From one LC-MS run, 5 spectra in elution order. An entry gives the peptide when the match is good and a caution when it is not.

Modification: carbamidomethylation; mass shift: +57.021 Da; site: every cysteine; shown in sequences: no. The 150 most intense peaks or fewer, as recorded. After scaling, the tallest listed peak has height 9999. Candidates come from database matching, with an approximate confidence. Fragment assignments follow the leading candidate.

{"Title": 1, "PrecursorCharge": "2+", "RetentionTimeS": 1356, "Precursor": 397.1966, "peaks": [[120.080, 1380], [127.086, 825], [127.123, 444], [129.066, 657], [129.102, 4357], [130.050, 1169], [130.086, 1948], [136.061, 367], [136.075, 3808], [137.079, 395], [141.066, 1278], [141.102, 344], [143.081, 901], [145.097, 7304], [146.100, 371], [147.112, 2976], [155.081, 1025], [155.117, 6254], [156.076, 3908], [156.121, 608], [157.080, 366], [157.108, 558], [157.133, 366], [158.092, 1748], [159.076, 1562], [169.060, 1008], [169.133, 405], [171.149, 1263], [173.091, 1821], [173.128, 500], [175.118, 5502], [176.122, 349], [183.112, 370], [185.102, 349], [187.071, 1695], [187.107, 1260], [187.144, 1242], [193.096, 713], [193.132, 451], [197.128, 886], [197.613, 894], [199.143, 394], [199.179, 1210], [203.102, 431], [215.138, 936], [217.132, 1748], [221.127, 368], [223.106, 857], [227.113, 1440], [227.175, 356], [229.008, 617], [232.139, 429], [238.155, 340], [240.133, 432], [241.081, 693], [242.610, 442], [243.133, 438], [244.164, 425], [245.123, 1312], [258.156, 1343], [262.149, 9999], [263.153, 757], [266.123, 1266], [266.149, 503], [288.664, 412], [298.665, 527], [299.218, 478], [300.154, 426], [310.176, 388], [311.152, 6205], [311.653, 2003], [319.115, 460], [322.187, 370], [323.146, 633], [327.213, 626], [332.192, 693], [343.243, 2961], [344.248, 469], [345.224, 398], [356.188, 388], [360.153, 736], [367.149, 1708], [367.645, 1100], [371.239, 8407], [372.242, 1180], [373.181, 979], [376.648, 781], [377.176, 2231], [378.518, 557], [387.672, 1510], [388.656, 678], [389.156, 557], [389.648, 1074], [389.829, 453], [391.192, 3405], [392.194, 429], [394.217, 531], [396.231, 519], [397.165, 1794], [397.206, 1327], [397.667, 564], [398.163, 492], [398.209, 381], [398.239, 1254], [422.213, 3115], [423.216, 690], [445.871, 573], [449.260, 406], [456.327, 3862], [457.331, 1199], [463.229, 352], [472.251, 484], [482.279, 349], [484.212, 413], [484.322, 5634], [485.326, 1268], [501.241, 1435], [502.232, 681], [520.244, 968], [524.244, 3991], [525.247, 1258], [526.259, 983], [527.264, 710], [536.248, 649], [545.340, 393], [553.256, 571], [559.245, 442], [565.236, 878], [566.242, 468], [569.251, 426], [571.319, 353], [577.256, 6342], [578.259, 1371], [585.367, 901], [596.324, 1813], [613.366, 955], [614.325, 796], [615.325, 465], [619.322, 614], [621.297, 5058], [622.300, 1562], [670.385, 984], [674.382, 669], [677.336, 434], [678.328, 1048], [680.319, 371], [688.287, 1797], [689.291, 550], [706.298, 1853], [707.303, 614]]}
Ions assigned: 175.118 [y1], 262.149 [y2], 377.176 [y3], 524.244 [y4], 621.297 [y5], 311.152 [y5^2], 173.091 [b2], 157.108 [y1-H2O], 158.092 [y1-NH3], 245.123 [y2-NH3], 360.153 [y3-NH3], 155.081 [b2-H2O], 145.097 [a2], 120.080 [immonium F], 146.100 [a2 iso1], 176.122 [y1 iso1], 263.153 [y2 iso1], 311.653 [y5^2 iso1], 525.247 [y4 iso1], 622.300 [y5 iso1]
Proposed peptide: TAPFDSR (confidence 85%)
Bonds covered: 5 of 6
Species: Mus musculus
Observed mass: 792.379 Da

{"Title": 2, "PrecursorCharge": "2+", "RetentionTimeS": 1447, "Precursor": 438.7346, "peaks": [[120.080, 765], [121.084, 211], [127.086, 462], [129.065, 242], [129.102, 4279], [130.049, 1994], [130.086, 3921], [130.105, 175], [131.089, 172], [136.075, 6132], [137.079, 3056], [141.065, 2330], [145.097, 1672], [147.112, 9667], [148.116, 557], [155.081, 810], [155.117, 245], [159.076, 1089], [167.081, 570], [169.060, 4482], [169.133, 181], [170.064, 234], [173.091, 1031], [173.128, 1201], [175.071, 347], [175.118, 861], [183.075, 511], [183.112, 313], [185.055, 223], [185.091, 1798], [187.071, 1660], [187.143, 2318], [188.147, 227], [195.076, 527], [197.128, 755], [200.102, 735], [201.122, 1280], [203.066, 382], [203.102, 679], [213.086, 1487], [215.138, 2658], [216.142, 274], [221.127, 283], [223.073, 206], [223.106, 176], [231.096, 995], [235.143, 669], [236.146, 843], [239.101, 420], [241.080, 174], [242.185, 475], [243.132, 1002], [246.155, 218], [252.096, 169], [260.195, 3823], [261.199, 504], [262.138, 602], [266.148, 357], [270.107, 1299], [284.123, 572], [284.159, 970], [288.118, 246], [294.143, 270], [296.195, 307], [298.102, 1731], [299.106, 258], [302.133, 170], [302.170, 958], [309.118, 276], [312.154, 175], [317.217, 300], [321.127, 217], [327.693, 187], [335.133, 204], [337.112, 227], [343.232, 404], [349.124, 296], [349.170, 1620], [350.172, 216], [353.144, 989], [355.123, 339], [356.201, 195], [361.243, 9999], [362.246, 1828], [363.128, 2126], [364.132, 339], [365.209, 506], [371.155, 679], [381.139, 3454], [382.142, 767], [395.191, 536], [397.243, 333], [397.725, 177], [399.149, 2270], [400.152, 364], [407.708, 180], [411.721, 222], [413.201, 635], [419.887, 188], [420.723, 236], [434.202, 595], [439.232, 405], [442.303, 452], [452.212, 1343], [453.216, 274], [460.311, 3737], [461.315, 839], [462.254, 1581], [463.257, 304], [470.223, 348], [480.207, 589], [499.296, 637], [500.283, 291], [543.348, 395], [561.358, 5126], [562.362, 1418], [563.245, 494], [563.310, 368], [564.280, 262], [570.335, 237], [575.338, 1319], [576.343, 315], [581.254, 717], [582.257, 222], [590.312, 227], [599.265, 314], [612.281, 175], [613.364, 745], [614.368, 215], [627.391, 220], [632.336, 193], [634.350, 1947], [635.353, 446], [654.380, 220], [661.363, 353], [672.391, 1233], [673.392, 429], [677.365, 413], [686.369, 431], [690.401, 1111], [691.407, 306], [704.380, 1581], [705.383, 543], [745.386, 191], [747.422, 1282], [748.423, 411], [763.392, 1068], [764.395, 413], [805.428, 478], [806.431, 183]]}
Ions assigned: 147.112 [y1], 260.195 [y2], 361.243 [y3], 460.311 [y4], 561.358 [y5], 690.401 [y6], 747.422 [y7], 187.071 [b2], 129.102 [y1-H2O], 130.086 [y1-NH3], 242.185 [y2-H2O], 343.232 [y3-H2O], 442.303 [y4-H2O], 543.348 [y5-H2O], 672.391 [y6-H2O], 365.209 [y7-H2O^2], 169.060 [b2-H2O], 298.102 [b3-H2O], 399.149 [b4-H2O], 599.265 [b6-H2O], 159.076 [a2], 288.118 [a3], 173.128 [internal-TV-CO], 183.112 [internal-TV-H2O], 187.143 [internal-TL-CO], 197.128 [internal-TL-H2O], 201.122 [internal-TV], 203.102 [internal-ET-CO], 213.086 [internal-ET-H2O], 215.138 [internal-TL], 231.096 [internal-ET], 284.159 [internal-TVT-H2O], 302.170 [internal-TVT], 130.105 [y1-H2O iso1], 131.089 [y1-NH3 iso1], 148.116 [y1 iso1], 170.064 [b2-H2O iso1], 188.147 [internal-TL-CO iso1], 216.142 [internal-TL iso1], 261.199 [y2 iso1], 299.106 [b3-H2O iso1], 362.246 [y3 iso1], 400.152 [b4-H2O iso1], 461.315 [y4 iso1], 562.362 [y5 iso1], 673.392 [y6-H2O iso1], 691.407 [y6 iso1], 748.423 [y7 iso1]
Proposed peptide: EGETVTLK (confidence 99%)
Bonds covered: 7 of 7
Species: Mus musculus
Observed mass: 875.455 Da

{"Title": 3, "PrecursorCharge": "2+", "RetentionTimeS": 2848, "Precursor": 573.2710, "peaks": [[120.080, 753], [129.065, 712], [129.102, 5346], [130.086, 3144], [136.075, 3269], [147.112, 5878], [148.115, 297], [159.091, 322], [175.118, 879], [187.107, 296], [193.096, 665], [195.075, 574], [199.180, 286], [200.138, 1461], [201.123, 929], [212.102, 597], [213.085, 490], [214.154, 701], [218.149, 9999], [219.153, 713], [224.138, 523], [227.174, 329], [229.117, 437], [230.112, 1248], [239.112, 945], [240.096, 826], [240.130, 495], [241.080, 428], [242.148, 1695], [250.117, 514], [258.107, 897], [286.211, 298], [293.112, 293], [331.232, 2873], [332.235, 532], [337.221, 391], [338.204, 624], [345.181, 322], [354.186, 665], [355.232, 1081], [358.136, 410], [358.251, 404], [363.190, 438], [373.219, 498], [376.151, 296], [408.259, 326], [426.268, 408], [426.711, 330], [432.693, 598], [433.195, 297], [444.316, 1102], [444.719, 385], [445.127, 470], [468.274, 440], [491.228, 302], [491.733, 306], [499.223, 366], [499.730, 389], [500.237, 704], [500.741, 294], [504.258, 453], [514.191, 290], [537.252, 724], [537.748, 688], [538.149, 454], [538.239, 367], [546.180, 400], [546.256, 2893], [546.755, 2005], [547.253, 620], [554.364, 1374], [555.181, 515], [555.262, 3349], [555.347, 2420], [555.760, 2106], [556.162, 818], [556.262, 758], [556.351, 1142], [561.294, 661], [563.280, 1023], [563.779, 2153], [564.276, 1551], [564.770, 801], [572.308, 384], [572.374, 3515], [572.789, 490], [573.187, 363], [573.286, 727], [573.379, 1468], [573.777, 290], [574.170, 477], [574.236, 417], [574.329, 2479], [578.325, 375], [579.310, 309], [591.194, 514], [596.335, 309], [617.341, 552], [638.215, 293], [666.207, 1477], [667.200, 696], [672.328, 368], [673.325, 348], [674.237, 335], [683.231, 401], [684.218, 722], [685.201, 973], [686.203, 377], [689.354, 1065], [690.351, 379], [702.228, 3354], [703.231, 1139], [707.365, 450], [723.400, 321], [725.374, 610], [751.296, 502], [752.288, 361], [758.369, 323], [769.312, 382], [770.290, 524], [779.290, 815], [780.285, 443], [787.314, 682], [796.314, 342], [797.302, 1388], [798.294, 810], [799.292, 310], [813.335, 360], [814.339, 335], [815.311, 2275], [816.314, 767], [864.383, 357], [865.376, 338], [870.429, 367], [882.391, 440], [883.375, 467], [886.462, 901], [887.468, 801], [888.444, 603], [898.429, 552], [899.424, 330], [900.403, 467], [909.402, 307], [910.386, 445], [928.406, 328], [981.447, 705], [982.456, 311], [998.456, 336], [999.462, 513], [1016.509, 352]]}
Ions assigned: 147.112 [y1], 218.149 [y2], 331.232 [y3], 444.316 [y4], 998.456 [y8], 702.228 [b5], 815.311 [b6], 928.406 [b7], 129.102 [y1-H2O], 130.086 [y1-NH3], 200.138 [y2-H2O], 201.123 [y2-NH3], 214.154 [y4-NH3^2], 491.228 [y8-NH3^2], 684.218 [b5-H2O], 797.302 [b6-H2O], 910.386 [b7-H2O], 981.447 [b8-H2O], 674.237 [a5], 900.403 [a7], 564.770 [prec-NH3^2], 120.080 [immonium F], 148.115 [y1 iso1], 219.153 [y2 iso1], 332.235 [y3 iso1], 491.733 [y8-NH3^2 iso1], 703.231 [b5 iso1], 816.314 [b6 iso1], 982.456 [b8-H2O iso1]
Proposed peptide: FCCSFLLAK (confidence 30%)
Observed mass: 1144.527 Da

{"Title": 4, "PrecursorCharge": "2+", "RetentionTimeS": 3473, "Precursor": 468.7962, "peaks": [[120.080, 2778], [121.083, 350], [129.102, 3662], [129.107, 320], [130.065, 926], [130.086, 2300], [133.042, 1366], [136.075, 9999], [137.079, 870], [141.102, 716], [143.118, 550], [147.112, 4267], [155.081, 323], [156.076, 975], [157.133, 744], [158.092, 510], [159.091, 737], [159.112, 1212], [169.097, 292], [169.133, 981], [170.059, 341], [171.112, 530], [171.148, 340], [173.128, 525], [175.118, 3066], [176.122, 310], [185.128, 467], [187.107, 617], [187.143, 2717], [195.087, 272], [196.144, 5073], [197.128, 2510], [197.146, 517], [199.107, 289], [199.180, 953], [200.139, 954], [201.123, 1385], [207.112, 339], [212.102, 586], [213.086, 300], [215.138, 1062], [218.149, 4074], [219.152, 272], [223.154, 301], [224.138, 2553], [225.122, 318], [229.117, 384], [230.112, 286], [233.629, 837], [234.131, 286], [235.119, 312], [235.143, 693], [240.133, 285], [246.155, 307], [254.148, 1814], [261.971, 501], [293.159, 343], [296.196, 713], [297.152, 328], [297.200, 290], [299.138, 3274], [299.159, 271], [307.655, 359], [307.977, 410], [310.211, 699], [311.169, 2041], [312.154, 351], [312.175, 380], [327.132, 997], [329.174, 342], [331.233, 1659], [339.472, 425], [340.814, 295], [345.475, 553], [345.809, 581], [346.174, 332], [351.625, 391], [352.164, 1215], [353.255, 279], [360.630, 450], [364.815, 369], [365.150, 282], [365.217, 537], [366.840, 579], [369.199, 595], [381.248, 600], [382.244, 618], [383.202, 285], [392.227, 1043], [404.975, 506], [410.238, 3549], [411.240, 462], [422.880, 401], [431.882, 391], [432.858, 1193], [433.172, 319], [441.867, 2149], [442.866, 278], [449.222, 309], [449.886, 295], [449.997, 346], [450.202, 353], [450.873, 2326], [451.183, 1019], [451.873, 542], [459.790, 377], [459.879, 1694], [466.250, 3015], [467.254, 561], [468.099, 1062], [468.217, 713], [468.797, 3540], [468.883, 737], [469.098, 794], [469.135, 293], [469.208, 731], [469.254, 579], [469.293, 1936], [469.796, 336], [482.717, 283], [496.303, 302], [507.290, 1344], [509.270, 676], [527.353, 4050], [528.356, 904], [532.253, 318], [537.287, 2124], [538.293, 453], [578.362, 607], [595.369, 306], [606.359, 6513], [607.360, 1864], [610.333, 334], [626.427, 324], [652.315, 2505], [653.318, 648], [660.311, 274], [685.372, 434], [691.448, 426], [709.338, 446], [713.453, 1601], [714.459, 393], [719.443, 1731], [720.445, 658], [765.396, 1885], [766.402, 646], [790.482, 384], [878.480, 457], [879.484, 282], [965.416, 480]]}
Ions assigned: none made
Proposed peptide: none found
Observed mass: 935.578 Da
A peptide near this m/z would explain some peaks: YYVTIIDAPGHR, 3+, precursor 468.91. Ions: 175.118 [y1], 327.132 [b2], 369.199 [y3], 466.250 [y4], 537.287 [y5], 652.315 [y6], 765.396 [y7], 878.480 [y8]

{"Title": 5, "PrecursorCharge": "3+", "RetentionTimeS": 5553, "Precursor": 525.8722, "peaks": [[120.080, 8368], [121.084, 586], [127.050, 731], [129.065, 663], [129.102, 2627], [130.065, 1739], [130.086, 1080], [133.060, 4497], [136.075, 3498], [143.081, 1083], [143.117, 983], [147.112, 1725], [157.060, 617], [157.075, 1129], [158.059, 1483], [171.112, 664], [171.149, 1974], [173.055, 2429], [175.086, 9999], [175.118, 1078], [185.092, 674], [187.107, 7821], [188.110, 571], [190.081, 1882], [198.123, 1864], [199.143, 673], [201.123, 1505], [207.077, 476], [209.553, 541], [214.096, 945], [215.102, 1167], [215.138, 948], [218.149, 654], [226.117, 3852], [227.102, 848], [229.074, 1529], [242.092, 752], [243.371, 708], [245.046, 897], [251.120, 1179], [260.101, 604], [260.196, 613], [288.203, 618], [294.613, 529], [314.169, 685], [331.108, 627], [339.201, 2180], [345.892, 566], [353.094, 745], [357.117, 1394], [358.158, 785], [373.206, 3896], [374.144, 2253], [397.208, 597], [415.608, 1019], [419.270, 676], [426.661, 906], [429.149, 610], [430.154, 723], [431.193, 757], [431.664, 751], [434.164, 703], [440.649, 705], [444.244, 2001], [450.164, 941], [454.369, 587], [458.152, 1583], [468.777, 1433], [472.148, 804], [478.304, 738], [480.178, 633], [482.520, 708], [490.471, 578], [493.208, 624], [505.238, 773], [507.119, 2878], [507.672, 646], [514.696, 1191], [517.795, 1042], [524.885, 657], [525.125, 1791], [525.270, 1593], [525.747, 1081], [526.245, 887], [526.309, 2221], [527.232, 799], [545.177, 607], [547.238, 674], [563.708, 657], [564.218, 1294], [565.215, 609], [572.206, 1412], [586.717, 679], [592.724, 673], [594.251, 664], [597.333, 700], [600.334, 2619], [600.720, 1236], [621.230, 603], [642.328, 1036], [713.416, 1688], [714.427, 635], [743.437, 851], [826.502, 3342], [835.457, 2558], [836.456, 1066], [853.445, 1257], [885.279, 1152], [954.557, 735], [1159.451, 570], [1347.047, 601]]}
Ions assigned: none made
Proposed peptide: no confident match
Observed mass: 1574.595 Da

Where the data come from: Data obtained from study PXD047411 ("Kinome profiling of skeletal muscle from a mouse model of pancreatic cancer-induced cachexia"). The sample originates from Mus musculus. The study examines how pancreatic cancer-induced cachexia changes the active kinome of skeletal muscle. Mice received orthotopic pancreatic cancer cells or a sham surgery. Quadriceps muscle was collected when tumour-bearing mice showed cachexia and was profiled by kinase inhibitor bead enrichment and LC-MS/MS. Recorded for this sample: strain: C57BL/6J; material: quadriceps muscle; extract: multiplexed kinase inhibitor bead enrichment. Digest: trypsin. Mass spectrometer: Q Exactive HF. Fragmentation method: HCD.